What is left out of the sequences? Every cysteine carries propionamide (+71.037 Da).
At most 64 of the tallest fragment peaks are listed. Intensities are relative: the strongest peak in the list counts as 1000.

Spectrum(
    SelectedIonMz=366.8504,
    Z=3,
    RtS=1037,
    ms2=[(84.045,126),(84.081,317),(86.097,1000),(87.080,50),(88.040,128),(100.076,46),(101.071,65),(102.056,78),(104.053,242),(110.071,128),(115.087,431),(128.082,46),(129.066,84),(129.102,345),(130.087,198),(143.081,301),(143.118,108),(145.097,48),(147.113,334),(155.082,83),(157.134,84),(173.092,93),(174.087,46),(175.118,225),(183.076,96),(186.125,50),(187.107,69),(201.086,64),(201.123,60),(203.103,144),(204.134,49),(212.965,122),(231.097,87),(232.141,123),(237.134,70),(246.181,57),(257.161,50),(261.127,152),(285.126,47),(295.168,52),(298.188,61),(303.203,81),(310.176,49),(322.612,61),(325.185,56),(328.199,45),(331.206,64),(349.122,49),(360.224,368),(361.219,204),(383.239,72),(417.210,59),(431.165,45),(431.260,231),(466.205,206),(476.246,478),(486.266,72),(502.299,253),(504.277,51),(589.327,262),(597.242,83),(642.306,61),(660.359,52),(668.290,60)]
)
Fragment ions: 360.224 = y4, 129.102 = y1-H2O, 147.113 = y1, 84.081 = imm(K-NH3), 502.299 = y6, 104.053 = imm(M), 431.260 = y5, 466.205 = b4, 130.087 = y1-NH3, 88.040 = a1, 110.071 = imm(H), 597.242 = b5, 303.203 = y3, 668.290 = b6, 246.181 = y2, 349.122 = b3-H2O
Putative peptide: DNHVMAAGGVK (99%)
Formula: C45H75N15O15S
Calculated monoisotopic mass: 1097.5288 Da
Share of listed intensity explained: 35%
Bonds covered: 7 of 10
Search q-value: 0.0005
From protein: Nicotinate-nucleotide pyrophosphorylase [carboxylating] (QPRT, Q3T063)
Organism: Bos taurus
Precursor neutral mass: 1097.529 Da

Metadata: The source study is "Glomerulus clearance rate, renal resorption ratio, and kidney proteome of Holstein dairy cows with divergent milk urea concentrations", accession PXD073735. Taxonomy: Bos taurus. Conditions of this sample: strain: German Holstein; material: kidney cortex and medulla; medium: total mixed ration, 15% crude protein. The digest was prepared with trypsin. Acquired on Q Exactive HF.